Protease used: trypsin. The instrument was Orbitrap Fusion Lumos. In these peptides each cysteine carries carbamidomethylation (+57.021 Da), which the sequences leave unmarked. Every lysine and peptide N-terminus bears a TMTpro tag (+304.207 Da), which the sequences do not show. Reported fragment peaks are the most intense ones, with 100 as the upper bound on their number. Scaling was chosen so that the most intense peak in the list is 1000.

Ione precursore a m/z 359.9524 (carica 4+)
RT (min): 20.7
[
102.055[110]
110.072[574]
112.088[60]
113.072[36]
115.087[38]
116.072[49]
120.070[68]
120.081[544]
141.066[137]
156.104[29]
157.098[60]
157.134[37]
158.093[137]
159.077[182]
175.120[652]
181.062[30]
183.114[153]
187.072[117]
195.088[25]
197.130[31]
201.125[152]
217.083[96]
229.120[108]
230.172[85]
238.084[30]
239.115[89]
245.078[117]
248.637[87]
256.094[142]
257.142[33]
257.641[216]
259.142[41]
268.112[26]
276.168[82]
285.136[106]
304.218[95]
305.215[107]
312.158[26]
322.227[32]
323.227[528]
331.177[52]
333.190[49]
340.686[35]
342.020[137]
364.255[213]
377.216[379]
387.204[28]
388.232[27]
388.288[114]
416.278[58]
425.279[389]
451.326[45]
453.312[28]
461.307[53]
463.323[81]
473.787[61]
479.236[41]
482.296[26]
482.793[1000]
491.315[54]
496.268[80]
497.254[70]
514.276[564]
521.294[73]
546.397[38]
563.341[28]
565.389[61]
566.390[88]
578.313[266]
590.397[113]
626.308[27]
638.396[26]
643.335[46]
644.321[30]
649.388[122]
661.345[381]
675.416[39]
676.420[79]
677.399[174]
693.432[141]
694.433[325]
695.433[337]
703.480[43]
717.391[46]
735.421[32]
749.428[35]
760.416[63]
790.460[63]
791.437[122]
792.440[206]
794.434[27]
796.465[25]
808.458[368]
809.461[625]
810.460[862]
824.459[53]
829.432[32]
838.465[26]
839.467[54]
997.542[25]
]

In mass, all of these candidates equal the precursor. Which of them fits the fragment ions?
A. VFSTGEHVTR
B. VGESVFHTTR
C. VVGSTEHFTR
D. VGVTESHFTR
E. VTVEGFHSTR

VGESVFHTTR, candidate B. b and y ions matched to peaks: 3 for A, 9 for B, 2 for C, 4 for D and 3 for E.

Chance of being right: 99%
Identified fragments:
| m/z | ion |
|---|---|
| 102.055 | imm E |
| 110.072 | imm H |
| 112.088 | imm R-NH3 |
| 120.081 | imm F |
| 158.093 | y1-NH3 |
| 175.120 | y1 |
| 248.637 | y4-H2O++ |
| 257.641 | y4++ |
| 259.142 | y2-NH3 |
| 276.168 | y2 |
| 305.215 | tag ion |
| 331.177 | y5++ |
| 377.216 | y3 |
| 461.307 | b2 |
| 496.268 | y4-H2O |
| 497.254 | y4-NH3 |
| 514.276 | y4 |
| 643.335 | y5-H2O |
| 644.321 | y5-NH3 |
| 661.345 | y5 |
| 760.416 | y6 |
| 829.432 | y7-H2O |